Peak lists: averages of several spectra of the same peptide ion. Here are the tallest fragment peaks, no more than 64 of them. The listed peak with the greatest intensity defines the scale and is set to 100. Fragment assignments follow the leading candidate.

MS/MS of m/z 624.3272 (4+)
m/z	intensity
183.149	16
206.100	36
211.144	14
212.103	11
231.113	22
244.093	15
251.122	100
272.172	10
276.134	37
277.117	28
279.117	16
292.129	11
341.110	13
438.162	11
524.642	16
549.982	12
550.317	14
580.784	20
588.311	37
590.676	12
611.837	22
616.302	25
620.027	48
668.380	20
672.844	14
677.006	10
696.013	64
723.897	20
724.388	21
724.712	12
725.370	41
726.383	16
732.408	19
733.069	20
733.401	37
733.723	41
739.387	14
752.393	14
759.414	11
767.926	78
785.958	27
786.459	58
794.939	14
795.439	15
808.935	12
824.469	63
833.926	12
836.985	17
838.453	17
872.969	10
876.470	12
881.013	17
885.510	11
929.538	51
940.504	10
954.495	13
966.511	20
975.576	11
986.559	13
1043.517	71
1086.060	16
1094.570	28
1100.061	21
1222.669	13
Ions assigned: 251.122 a2; 767.926 y13++; 824.469 y14++; 929.538 y16++; 620.027 y16+++; 725.370 y6; 276.134 int(FQ); 588.311 y5; 1094.570 y9; 611.837 y10++; 724.388 y12-NH3++ 13C; 723.897 y12-NH3++; 966.511 y8; 668.380 y11++; 732.408 y12++; 838.453 y7; 881.013 y15++; 279.117 b2; 726.383 y6 13C; 183.149 int(PL-CO); 244.093 int(QD); 550.317 y14+++ 13C; 211.144 int(PL); 1222.669 y10; 549.982 y14+++; 876.470 b15-H2O++; 759.414 y13-NH3++; 272.172 y2
Top hit: MFQDN[Deamidated]PLLAQLKQQLHSQTPR
ID confidence: 0.99
Not ruled out: -
Modifications: deamidation on N5 | Chemical formula: C109H176N32O33S | Monoisotopic mass: 2493.2798 Da | Matched intensity: 51% | Cleavages seen: 14 of 20 | Protein's organism: Escherichia coli | Order not shown by the fragments: M1-F2, Q3-N5, S17-T19, P20-R21

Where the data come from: Sample origin: Escherichia coli. For these spectra the fragmentation method was HCD.